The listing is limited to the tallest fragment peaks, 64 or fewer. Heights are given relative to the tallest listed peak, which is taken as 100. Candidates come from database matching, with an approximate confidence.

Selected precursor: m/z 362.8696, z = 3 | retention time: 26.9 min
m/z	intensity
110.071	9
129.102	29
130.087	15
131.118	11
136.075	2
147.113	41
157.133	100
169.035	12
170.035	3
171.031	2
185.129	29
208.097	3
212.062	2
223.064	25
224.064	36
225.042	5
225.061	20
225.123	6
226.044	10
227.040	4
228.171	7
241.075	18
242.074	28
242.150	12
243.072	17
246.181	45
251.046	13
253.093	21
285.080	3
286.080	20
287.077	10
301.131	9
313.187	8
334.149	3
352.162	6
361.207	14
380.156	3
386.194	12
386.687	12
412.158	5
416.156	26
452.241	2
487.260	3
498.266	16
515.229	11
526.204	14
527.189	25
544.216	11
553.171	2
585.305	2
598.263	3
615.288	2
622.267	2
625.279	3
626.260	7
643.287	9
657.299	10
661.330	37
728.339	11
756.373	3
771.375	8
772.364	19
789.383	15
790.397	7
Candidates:
1. IALQYHDVK [near certain, 99%]
Modified residues: none
Molecular formula: C50H79N13O14
Monoisotopic mass: 1085.5869 Da
Matched intensity: 59%
Bonds covered: 8 of 8
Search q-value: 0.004
Observed mass: 1085.587 Da
Peptide ends: one end was not made by the enzyme
Stretches of unproven order: none
Peaks accounted for:
m/z 147.11: y1
m/z 246.18: y2
m/z 361.21: y3
m/z 498.27: y4
m/z 661.33: y5
m/z 789.38: y6
m/z 487.26: y8++
m/z 185.13: b2
m/z 129.10: y1-H2O
m/z 130.09: y1-NH3
m/z 228.17: y2-H2O
m/z 771.38: y6-H2O
m/z 772.36: y6-NH3
m/z 386.19: y6-H2O++
m/z 386.69: y6-NH3++
m/z 157.13: a2
m/z 242.15: LQ internal
m/z 253.09: HD internal
m/z 301.13: YH internal
m/z 313.19: ALQ internal
m/z 352.16: HDV internal
m/z 416.16: YHD internal
m/z 515.23: YHDV internal
m/z 544.22: QYHD internal
m/z 110.07: imm. H
m/z 136.08: imm. Y

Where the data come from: The sample: organism: Medusavirus; material: purified virus particles; extract: whole virion proteins, tryptic digest; genome: AP018495. Cleaved with trypsin. These spectra were measured on Q Exactive Plus.